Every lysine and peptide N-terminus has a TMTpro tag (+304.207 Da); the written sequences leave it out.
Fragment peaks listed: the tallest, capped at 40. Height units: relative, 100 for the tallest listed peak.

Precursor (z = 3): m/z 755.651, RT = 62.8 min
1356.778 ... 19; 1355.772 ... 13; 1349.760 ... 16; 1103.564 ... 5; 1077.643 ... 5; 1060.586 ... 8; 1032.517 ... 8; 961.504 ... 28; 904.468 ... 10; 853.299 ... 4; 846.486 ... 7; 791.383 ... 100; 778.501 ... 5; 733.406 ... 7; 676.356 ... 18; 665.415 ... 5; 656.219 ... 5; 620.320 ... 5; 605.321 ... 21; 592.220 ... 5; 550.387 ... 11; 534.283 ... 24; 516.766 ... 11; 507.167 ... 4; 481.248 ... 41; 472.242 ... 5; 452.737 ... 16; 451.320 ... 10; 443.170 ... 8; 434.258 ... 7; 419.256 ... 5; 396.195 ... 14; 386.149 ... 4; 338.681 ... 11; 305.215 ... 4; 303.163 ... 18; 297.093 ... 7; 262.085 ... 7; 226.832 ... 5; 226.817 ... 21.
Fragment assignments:
m/z 262.085: internal GGM[+15.9949]
m/z 297.093: y2
m/z 305.215: whole tag
m/z 419.256: b1
m/z 534.283: b2
m/z 592.220: y7-CH4SO
m/z 605.321: b3
m/z 656.219: y7
m/z 676.356: b4
m/z 791.383: b5
m/z 904.468: b6
m/z 1032.517: b8
m/z 1103.564: b9
Sequence: NDAADLGAAGGM[+15.9949]GGMGGMGGM[+15.9949]M (very low) or NDAADLGAAGGMGGM[+15.9949]GGMGGM[+15.9949]M (very low) or NDAADLGAAGGM[+15.9949]GGMGGMGGMM[+15.9949] (very low) or NDAADLGAAGGMGGM[+15.9949]GGMGGMM[+15.9949] (very low)
Observed mass: 2263.931 Da
Another precursor seems to contribute: EGEIIDVK [z=2] - y1 451.320, y2 550.387, b3 620.320, y3 665.415, b4 733.406, y4 778.501, b5 846.486, b7 1060.586, y7 1077.643

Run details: Protease used: trypsin. Which instrument? Orbitrap Fusion Lumos.